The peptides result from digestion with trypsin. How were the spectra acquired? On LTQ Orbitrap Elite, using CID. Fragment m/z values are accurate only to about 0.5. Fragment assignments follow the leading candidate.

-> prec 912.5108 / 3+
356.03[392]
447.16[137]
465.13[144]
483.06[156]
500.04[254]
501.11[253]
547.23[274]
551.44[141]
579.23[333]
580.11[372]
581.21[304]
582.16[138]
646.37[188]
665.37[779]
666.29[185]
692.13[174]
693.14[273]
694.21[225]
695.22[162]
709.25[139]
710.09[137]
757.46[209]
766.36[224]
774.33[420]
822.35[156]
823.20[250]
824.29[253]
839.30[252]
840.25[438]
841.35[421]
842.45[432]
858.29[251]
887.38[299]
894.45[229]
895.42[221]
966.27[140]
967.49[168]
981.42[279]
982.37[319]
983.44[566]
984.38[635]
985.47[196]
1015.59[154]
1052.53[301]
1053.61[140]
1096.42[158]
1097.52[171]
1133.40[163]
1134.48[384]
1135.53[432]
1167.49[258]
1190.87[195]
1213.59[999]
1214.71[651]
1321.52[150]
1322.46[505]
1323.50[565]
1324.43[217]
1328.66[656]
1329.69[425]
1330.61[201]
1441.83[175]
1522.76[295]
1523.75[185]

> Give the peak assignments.
y5 = 547.23; y6 = 646.37; y7 = 774.33; y8 = 887.38; y9 = 1015.59; y11 = 1213.59; y12 = 1328.66; y13 = 1441.83; y16++ = 842.45; y24++ = 1190.87; b3 = 356.03; b6 = 665.37; b7 = 766.36; b11 = 1052.53; b16 = 1522.76; b10 or b20++ = 981.42; b6 iso1 = 666.29; b11 iso1 = 1053.61; y11 iso1 = 1214.71; y12 iso1 = 1329.69; b16 iso1 = 1523.75

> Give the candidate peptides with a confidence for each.
NKIPLVTTGGAGGQIDPTQIQVTDLAK
Estimated confidence: 99%

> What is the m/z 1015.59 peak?
Peak m/z 1015.59 -> y9: the last 9 residues (QIQVTDLAK), charge 1+.

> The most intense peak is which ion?
Identity of m/z 1213.59: y11 - the last 11 residues (PTQIQVTDLAK), charge 1+.

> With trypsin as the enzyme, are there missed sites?
missed=1; after K2.